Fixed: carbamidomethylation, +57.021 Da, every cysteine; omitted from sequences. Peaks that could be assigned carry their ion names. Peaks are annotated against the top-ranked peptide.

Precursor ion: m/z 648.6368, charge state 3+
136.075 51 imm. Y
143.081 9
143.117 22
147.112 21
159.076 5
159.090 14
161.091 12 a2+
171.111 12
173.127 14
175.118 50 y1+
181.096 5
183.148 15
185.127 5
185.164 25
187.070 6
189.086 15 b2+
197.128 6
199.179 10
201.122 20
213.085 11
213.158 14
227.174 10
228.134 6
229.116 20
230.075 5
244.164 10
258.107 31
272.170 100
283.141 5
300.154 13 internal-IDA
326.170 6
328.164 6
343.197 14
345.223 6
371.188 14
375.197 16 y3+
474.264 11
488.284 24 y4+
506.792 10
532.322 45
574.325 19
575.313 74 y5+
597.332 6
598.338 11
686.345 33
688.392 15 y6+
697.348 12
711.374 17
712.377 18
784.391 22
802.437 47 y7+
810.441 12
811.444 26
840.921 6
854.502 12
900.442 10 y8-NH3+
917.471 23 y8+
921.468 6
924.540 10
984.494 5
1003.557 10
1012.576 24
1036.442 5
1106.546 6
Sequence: TSIDAYDNFDNISLAQ(deam)R, probability 98%
Formula: C83H126N22O32
Calculated mass: 1942.8909 Da
Mass error: -1.2 ppm
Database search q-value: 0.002
Stretches of unproven order: T1-S2, I3-F9, A15-Q16

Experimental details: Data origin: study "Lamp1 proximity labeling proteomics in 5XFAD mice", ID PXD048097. The sample comes from Mus musculus. Sample details: treatment: proximity labeling with Lamp1 bait. Protein cleavage by trypsin. MS/MS on Q Exactive, fragmentation by HCD.